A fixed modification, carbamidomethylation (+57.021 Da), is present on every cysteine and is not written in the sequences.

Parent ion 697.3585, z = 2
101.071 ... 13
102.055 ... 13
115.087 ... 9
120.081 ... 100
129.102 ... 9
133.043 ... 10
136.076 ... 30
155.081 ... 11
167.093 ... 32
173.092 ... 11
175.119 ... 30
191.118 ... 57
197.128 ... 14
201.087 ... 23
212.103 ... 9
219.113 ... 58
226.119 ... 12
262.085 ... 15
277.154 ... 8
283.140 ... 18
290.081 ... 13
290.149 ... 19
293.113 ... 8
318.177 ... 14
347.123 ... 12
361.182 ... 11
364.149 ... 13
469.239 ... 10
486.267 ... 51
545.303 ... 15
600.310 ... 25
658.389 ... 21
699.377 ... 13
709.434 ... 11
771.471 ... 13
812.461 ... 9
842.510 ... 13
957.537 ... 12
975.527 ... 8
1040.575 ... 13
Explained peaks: y3 = 318.177, y5 = 486.267, y6 = 600.310, y7 = 699.377, y8 = 812.461, y9 = 975.527, b2 = 219.113, b3 = 290.149, y1-H2O = 129.102, y5-NH3 = 469.239, a2 = 191.118, internal AE-CO = 173.092, internal AE = 201.087, internal NP = 212.103, internal YL = 277.154, internal NPA = 283.140, internal EY = 293.113, internal AEY = 364.149, imm. E = 102.055, imm. F = 120.081, imm. Y = 136.076
Possible peptides:
  AFAEYLVNPANGK (prob. 0.99)
Mods: none; Calculated mass: 1392.7038 Da; Mass error: -0.9 ppm; Explained intensity: 64%; Source protein: Phosphate-binding protein (Synpcc7942_2444, Q31KE5); Residues: 280-292; Organism: Synechococcus elongatus; Termini: one end was not made by the enzyme; Order not shown by the fragments: A1-F2, P9-A10, N11-K13

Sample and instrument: Sample source (organism): Synechococcus elongatus PCC 7942 = FACHB-805. The proteins had been digested by trypsin. MS/MS acquired on Q Exactive.